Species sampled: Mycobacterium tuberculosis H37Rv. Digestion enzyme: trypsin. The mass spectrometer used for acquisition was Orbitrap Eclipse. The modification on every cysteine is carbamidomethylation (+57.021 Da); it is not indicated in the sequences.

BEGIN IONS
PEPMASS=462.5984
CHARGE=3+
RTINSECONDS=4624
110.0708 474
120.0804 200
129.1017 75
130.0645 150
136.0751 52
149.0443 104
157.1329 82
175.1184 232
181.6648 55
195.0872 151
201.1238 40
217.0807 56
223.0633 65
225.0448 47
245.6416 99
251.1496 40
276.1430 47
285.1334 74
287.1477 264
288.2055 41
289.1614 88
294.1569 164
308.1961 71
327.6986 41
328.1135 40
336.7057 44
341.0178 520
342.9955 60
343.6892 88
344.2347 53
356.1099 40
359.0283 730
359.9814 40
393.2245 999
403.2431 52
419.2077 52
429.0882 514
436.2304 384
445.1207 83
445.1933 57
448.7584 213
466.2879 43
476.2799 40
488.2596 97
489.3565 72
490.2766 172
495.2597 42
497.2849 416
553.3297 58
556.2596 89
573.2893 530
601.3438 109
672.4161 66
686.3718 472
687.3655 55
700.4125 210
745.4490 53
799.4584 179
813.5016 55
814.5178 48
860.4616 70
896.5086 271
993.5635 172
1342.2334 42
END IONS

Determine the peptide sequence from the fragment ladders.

The precursor m/z of 462.5984 at charge 3+ translates to a neutral mass of 1384.773 Da.

y ladder as read from the C-terminus, with water plus a proton (19.018) as the base:
y1 175.1184: +156.1006 = R
y2 289.1614: +114.0430 = N
y3 436.2304: +147.0690 = F
y4 573.2893: +137.0589 = H
y5 686.3718: +113.0825 = L/I
y6 799.4584: +113.0866 = L/I
y7 896.5086: +97.0502 = P
y8 993.5635: +97.0549 = P
Remainder from the last y ion to MH+: 392.22 = a gap, not read here

Series: b; read from: N-terminus; start: a proton (1.007):
b2 195.0872: +194.0799 = possibly G + H
b3 294.1569: +99.0697 = V
b4 393.2245: +99.0676 = V
b5 490.2766: +97.0521 = P
b7 700.4125: +210.1359 = possibly L/I + P
b8 813.5016: +113.0891 = L/I

Partial sequence: (194.0799 Da)VVPPLLHFNR. Read L as L or I.

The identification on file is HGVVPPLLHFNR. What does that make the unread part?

194.0799: HG, 194.080 by calculation
The whole peptide comes to 1384.773 Da, against 1384.773 measured.

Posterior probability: 0.99
Interpreted peaks: 175.12 y(1); 289.16 y(2); 436.23 y(3); 573.29 y(4); 287.15 y(4)++; 686.37 y(5); 343.69 y(5)++; 799.46 y(6); 896.51 y(7); 448.76 y(7)++; 993.56 y(8); 497.28 y(8)++; 195.09 b(2); 294.16 b(3); 393.22 b(4); 490.28 b(5); 245.64 b(5)++; 700.41 b(7); 813.50 b(8); 419.21 y(3)-NH3; 556.26 y(4)-NH3; 276.14 b(3)-H2O; 672.42 a(7); 251.15 internal-LH; 285.13 internal-HF; 308.20 internal-PPL; 110.07 immonium H; 120.08 immonium F